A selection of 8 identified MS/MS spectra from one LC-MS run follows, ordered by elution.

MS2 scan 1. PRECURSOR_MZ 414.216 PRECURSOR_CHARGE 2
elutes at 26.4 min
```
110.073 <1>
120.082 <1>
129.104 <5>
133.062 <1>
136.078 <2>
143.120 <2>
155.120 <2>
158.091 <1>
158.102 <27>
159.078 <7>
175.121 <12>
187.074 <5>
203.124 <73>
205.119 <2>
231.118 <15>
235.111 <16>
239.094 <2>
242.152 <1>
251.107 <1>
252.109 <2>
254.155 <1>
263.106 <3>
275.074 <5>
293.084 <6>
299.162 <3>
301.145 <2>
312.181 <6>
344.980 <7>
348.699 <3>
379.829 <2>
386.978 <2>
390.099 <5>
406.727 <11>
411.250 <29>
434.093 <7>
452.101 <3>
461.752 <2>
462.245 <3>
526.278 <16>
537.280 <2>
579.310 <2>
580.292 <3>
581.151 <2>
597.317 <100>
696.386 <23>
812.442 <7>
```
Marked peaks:
| m/z | ion |
|---|---|
| 175.121 | y1 |
| 312.181 | y2 |
| 411.250 | y3 |
| 526.278 | y4 |
| 597.317 | y5 |
| 299.162 | y5++ |
| 696.386 | y6 |
| 348.699 | y6++ |
| 231.118 | b2 |
| 158.091 | y1-NH3 |
| 579.310 | y5-H2O |
| 580.292 | y5-NH3 |
| 203.124 | a2 |
| 159.078 | int(AD-CO) |
| 187.074 | int(AD) |
| 110.073 | imm. H |
Rank 1: MVADVHR
Probability correct: 99%
Next best: none
Monoisotopic mass: 826.4120 Da | Share of listed intensity explained: 69%

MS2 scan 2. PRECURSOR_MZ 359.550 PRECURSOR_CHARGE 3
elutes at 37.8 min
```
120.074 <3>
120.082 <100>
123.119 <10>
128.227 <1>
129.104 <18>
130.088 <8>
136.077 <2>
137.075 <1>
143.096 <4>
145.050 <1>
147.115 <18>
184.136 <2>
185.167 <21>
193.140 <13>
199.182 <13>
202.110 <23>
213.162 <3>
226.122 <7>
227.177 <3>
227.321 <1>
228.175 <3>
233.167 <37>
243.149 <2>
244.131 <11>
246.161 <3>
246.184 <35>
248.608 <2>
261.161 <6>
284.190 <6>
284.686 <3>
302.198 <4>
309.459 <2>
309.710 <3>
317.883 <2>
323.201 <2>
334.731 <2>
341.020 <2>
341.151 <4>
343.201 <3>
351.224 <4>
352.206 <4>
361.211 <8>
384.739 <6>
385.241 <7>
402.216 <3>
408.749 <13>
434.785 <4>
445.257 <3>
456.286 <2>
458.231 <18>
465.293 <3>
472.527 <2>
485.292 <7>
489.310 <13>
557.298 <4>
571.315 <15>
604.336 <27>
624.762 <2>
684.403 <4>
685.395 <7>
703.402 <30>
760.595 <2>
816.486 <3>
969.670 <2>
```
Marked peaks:
| m/z | ion |
|---|---|
| 147.115 | y1 |
| 246.184 | y2 |
| 361.211 | y3 |
| 489.310 | y4 |
| 604.336 | y5 |
| 703.402 | y6 |
| 352.206 | y6++ |
| 816.486 | y7 |
| 408.749 | y7++ |
| 465.293 | y8++ |
| 261.161 | b2 |
| 129.104 | y1-H2O |
| 130.088 | y1-NH3 |
| 228.175 | y2-H2O |
| 343.201 | y3-H2O |
| 685.395 | y6-H2O |
| 456.286 | y8-H2O++ |
| 243.149 | b2-H2O |
| 233.167 | a2 |
| 185.167 | int(LV-CO) |
| 199.182 | int(IL-CO) |
| 213.162 | int(LV) |
| 227.177 | int(IL) |
| 244.131 | int(DK) |
| 458.231 | int(VDKD) |
| 120.082 | imm. F |
Rank 1: FILVDKDVK
Probability correct: 90%
Next best: none
Monoisotopic mass: 1075.6277 Da | Share of listed intensity explained: 71% | From protein: Fructose-1,6-bisphosphatase 1 (FBP1, P09467) | Protein's organism: Homo sapiens

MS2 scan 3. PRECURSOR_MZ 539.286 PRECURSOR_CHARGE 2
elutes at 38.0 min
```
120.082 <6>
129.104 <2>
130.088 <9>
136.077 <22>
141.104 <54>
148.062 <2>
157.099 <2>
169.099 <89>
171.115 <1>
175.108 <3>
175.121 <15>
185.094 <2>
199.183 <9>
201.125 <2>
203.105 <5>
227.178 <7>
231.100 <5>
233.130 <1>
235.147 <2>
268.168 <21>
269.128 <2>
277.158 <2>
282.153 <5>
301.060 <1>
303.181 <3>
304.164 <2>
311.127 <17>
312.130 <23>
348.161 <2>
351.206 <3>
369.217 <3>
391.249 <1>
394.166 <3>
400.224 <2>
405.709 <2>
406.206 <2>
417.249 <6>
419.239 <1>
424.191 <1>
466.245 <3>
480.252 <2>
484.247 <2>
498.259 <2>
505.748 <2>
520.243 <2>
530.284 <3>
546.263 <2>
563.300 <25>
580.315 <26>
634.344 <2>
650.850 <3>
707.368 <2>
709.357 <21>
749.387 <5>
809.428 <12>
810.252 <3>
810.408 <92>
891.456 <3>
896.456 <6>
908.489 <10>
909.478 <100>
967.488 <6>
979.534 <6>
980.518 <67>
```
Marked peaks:
| m/z | ion |
|---|---|
| 175.121 | y1 |
| 304.164 | y2 |
| 417.249 | y3 |
| 580.315 | y4 |
| 709.357 | y5 |
| 810.408 | y6 |
| 405.709 | y6++ |
| 909.478 | y7 |
| 980.518 | y8 |
| 169.099 | b2 |
| 268.168 | b3 |
| 369.217 | b4 |
| 498.259 | b5 |
| 400.224 | y3-NH3 |
| 891.456 | y7-H2O |
| 351.206 | b4-H2O |
| 480.252 | b5-H2O |
| 141.104 | a2 |
| 530.284 | p-H2O++ |
| 171.115 | int(AV) |
| 201.125 | int(VT) |
| 203.105 | int(TE-CO) |
| 231.100 | int(TE) |
| 277.158 | int(YI) |
| 394.166 | int(TEY) |
| 136.077 | imm. Y |
Rank 1: PAVTEYIQ(+0.98)R
Probability correct: 99%
Next best: none
Monoisotopic mass: 1076.5502 Da | Share of listed intensity explained: 74% | From protein: Fructose-1,6-bisphosphatase 1 (FBP1, P09467) | Protein's organism: Homo sapiens

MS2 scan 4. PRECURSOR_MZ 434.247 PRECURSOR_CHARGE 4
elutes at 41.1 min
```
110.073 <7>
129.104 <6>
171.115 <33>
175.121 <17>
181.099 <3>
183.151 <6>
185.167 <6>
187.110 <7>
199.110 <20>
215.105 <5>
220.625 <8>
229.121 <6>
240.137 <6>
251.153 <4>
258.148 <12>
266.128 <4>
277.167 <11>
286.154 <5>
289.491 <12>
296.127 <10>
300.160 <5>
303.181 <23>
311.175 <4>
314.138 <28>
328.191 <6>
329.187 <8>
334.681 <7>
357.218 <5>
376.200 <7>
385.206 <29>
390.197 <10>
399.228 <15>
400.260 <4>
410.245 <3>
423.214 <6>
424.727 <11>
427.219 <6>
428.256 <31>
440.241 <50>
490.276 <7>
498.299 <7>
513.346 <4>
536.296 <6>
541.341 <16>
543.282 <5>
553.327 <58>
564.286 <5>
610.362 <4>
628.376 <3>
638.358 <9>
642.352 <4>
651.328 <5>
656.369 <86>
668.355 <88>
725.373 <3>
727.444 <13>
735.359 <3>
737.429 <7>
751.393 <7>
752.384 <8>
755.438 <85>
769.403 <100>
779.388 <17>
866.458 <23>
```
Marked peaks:
| m/z | ion |
|---|---|
| 175.121 | y1 |
| 303.181 | y2 |
| 440.241 | y3 |
| 220.625 | y3++ |
| 553.327 | y4 |
| 277.167 | y4++ |
| 668.355 | y5 |
| 334.681 | y5++ |
| 769.403 | y6 |
| 385.206 | y6++ |
| 866.458 | y7 |
| 289.491 | y7+++ |
| 490.276 | y8++ |
| 258.148 | b2 |
| 329.187 | b3 |
| 428.256 | b4 |
| 541.341 | b5 |
| 656.369 | b6 |
| 755.438 | b7 |
| 286.154 | y2-NH3 |
| 423.214 | y3-NH3 |
| 536.296 | y4-NH3 |
| 651.328 | y5-NH3 |
| 751.393 | y6-H2O |
| 752.384 | y6-NH3 |
| 376.200 | y6-H2O++ |
| 424.727 | y7-H2O++ |
| 240.137 | b2-H2O |
| 311.175 | b3-H2O |
| 410.245 | b4-H2O |
| 638.358 | b6-H2O |
| 737.429 | b7-H2O |
| 400.260 | a4 |
| 513.346 | a5 |
| 628.376 | a6 |
| 727.444 | a7 |
| 171.115 | int(AV) |
| 181.099 | int(PT-H2O) |
| 187.110 | int(DV-CO) |
| 199.110 | int(PT) |
| 215.105 | int(DV) |
| 229.121 | int(LD) |
| 251.153 | int(IH) |
| 266.128 | int(HQ) |
| 296.127 | int(PTD-H2O) |
| 300.160 | int(EAV) |
| 314.138 | int(PTD) |
| 328.191 | int(VLD) |
| 399.228 | int(AVLD) |
| 564.286 | int(PTDIH) |
| 110.073 | imm. H |
Rank 1: KEAVLDVIPTDIHQR
Probability correct: 99%
Next best: none
Monoisotopic mass: 1732.9472 Da | Share of listed intensity explained: 92% | From protein: Fructose-1,6-bisphosphatase 1 (FBP1, P09467) | Protein's organism: Homo sapiens

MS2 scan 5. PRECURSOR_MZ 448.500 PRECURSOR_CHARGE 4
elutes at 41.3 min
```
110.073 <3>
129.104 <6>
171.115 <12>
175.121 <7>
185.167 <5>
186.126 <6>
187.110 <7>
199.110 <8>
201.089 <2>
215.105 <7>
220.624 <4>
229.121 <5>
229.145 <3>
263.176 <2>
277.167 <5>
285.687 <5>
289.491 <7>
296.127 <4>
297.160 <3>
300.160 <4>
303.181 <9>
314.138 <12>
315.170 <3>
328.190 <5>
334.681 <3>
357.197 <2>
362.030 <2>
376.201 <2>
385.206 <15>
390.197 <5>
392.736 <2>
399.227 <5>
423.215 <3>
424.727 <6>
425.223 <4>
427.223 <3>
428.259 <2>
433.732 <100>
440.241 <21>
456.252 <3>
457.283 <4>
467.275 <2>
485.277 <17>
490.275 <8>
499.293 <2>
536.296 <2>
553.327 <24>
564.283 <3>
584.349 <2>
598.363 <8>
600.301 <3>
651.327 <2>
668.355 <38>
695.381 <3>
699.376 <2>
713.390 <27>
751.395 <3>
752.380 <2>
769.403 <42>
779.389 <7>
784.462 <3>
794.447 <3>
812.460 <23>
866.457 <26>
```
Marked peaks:
| m/z | ion |
|---|---|
| 175.121 | y1 |
| 303.181 | y2 |
| 440.241 | y3 |
| 220.624 | y3++ |
| 553.327 | y4 |
| 277.167 | y4++ |
| 668.355 | y5 |
| 334.681 | y5++ |
| 769.403 | y6 |
| 385.206 | y6++ |
| 866.457 | y7 |
| 433.732 | y7++ |
| 289.491 | y7+++ |
| 490.275 | y8++ |
| 186.126 | b2 |
| 315.170 | b3 |
| 485.277 | b5 |
| 598.363 | b6 |
| 713.390 | b7 |
| 357.197 | b7++ |
| 812.460 | b8 |
| 423.215 | y3-NH3 |
| 536.296 | y4-NH3 |
| 651.327 | y5-NH3 |
| 751.395 | y6-H2O |
| 752.380 | y6-NH3 |
| 376.201 | y6-H2O++ |
| 424.727 | y7-H2O++ |
| 425.223 | y7-NH3++ |
| 297.160 | b3-H2O |
| 695.381 | b7-H2O |
| 794.447 | b8-H2O |
| 457.283 | a5 |
| 784.462 | a8 |
| 171.115 | int(AV) |
| 187.110 | int(DV-CO) |
| 199.110 | int(PT) |
| 201.089 | int(EA) |
| 215.105 | int(DV) |
| 229.121 | int(LD) |
| 296.127 | int(PTD-H2O) |
| 300.160 | int(EAV) |
| 314.138 | int(PTD) |
| 328.190 | int(VLD) |
| 399.227 | int(AVLD) |
| 427.223 | int(IPTD) |
| 428.259 | int(KEAV) |
| 564.283 | int(PTDIH) |
| 110.073 | imm. H |
Rank 1: GKEAVLDVIPTDIHQR
Probability correct: 90%
Next best: none
Monoisotopic mass: 1789.9686 Da | Share of listed intensity explained: 91% | From protein: Fructose-1,6-bisphosphatase 1 (FBP1, P09467) | Protein's organism: Homo sapiens

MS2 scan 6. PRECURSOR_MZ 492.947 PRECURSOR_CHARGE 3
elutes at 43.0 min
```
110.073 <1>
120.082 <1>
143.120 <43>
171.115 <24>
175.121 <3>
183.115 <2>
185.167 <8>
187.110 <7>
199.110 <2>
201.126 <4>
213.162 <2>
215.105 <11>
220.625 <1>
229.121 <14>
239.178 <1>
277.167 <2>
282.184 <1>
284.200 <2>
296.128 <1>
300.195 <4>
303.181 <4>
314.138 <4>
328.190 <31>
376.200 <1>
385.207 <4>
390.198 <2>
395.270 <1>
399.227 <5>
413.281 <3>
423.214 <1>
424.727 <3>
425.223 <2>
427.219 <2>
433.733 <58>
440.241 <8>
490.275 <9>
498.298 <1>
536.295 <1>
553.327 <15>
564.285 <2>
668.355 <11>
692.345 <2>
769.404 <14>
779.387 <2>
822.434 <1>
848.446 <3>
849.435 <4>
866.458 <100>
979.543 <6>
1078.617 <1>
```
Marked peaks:
| m/z | ion |
|---|---|
| 175.121 | y1 |
| 303.181 | y2 |
| 440.241 | y3 |
| 220.625 | y3++ |
| 553.327 | y4 |
| 277.167 | y4++ |
| 668.355 | y5 |
| 769.404 | y6 |
| 385.207 | y6++ |
| 866.458 | y7 |
| 433.733 | y7++ |
| 979.543 | y8 |
| 490.275 | y8++ |
| 1078.617 | y9 |
| 171.115 | b2 |
| 284.200 | b3 |
| 399.227 | b4 |
| 498.298 | b5 |
| 423.214 | y3-NH3 |
| 536.295 | y4-NH3 |
| 376.200 | y6-H2O++ |
| 848.446 | y7-H2O |
| 849.435 | y7-NH3 |
| 424.727 | y7-H2O++ |
| 425.223 | y7-NH3++ |
| 143.120 | a2 |
| 185.167 | int(VL-CO) |
| 187.110 | int(DV-CO) |
| 199.110 | int(PT) |
| 201.126 | int(LD-CO) |
| 213.162 | int(VL) |
| 215.105 | int(DV) |
| 229.121 | int(LD) |
| 296.128 | int(PTD-H2O) |
| 314.138 | int(PTD) |
| 328.190 | int(VLD) |
| 564.285 | int(PTDIH) |
| 692.345 | int(PTDIHQ) |
| 110.073 | imm. H |
Rank 1: AVLDVIPTDIHQR
Probability correct: 99%
Next best: none
Monoisotopic mass: 1475.8096 Da | Share of listed intensity explained: 95% | From protein: Fructose-1,6-bisphosphatase 1 (FBP1, P09467) | Protein's organism: Homo sapiens

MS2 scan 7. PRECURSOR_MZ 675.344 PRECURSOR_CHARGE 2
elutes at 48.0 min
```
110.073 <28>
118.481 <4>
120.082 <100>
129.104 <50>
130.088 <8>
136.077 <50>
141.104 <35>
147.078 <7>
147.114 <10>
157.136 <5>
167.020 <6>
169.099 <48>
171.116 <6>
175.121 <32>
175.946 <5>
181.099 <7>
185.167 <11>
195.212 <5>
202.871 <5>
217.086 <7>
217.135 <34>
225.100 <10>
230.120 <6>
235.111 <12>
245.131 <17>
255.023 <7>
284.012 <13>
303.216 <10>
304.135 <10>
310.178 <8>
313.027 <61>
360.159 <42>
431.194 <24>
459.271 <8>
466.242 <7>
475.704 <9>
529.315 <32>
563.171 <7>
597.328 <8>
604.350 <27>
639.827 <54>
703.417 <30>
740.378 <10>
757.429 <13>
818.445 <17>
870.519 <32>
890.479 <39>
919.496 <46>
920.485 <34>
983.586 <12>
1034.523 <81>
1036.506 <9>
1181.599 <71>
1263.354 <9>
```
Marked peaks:
| m/z | ion |
|---|---|
| 175.121 | y1 |
| 604.350 | y5 |
| 703.417 | y6 |
| 818.445 | y7 |
| 919.496 | y8 |
| 1034.523 | y9 |
| 1181.599 | y10 |
| 639.827 | y11++ |
| 169.099 | b2 |
| 431.194 | b4 |
| 141.104 | a2 |
| 217.086 | int(DT) |
| 217.135 | int(PF-CO) |
| 245.131 | int(PF) |
| 360.159 | int(PFD) |
| 120.082 | imm. F |
Rank 1: APFDTDVNTLTR
Probability correct: 99%
Next best: none
Monoisotopic mass: 1348.6623 Da | Share of listed intensity explained: 54% | From protein: Fructose-1,6-bisphosphatase 1 (FBP1, P09467) | Protein's organism: Homo sapiens

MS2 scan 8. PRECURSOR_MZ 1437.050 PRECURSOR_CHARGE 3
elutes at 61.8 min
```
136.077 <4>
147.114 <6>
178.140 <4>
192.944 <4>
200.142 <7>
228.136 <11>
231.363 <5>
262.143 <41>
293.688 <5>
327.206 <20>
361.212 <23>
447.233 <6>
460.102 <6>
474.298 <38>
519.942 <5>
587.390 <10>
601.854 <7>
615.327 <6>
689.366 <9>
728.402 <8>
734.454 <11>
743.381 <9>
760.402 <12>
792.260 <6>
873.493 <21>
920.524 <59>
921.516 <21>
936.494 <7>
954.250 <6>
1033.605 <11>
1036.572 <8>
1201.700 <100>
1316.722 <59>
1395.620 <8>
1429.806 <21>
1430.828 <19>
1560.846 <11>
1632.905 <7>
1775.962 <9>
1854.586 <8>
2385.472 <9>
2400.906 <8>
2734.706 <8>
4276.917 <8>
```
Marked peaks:
| m/z | ion |
|---|---|
| 147.114 | y1 |
| 262.143 | y2 |
| 361.212 | y3 |
| 474.298 | y4 |
| 587.390 | y5 |
| 734.454 | y6 |
| 920.524 | y8 |
| 1033.605 | y9 |
| 1201.700 | y11 |
| 1316.722 | y12 |
| 1429.806 | y13 |
| 1560.846 | y14 |
| 136.077 | imm. Y |
Rank 1: LVAAGYALYGSATMLVLAMDC(+57.02)GVNC(+57.02)FMLDPAIGEFILVDK
Probability correct: 90%
Next best: none
Monoisotopic mass: 4308.1053 Da | Share of listed intensity explained: 59% | From protein: Fructose-1,6-bisphosphatase 1 (FBP1, P09467) | Protein's organism: Homo sapiens

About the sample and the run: Organism of origin: Homo sapiens. Note that fragmentation was by HCD.